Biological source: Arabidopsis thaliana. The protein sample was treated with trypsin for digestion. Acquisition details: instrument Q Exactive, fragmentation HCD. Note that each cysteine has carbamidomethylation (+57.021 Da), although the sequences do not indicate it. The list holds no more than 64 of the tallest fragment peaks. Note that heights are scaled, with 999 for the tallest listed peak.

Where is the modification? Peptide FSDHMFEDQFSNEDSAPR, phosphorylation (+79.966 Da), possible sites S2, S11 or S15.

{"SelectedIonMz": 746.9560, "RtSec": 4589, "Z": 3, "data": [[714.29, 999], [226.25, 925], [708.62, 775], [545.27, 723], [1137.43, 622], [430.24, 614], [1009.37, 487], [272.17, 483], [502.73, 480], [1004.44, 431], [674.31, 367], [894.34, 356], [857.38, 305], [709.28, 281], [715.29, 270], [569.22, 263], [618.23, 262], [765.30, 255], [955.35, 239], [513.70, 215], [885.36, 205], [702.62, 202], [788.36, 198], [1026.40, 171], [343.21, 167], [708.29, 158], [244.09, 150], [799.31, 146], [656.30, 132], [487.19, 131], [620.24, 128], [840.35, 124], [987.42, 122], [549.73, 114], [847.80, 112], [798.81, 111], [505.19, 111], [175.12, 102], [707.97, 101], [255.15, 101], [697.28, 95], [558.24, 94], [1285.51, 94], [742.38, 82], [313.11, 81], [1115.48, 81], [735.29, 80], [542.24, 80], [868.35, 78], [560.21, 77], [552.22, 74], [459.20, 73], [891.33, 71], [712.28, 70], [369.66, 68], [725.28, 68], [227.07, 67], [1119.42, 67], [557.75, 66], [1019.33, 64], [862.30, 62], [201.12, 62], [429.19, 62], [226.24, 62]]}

S11 is the modified position, so the peptide reads FSDHMFEDQFS(+79.97)NEDSAPR. Ion(s) y4 at 430.24, y5 at 545.27 and y6 at 674.31: match for S11, no match for S15. The site that agrees with b7 at 894.34, b8 at 1009.37 and b9 at 1137.43 is S11 and not S2.

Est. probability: 99%
Fragment matches: prec-H3PO4(3+) (714.29), y5 (545.27), b9 (1137.43), y4 (430.24), b8 (1009.37), y2 (272.17), y9-H3PO4(2+) (502.73), y9-H3PO4 (1004.44), y6 (674.31), b7 (894.34), y8-H3PO4 (857.38), b9(2+) (569.22), b5 (618.23), b6 (765.30), y8 (955.35), y7 (788.36), y3 (343.21), internal-DQ (244.09), b13-H3PO4(2+)+i (799.31), y6-H2O (656.30), b4 (487.19), b13(2+) (847.80), b13-H3PO4(2+) (798.81), b8(2+) (505.19), y1 (175.12), y2-NH3 (255.15), b9-H2O(2+) (560.21), a4 (459.20), b9-H2O (1119.42), y8-H3PO4(2+) (429.19)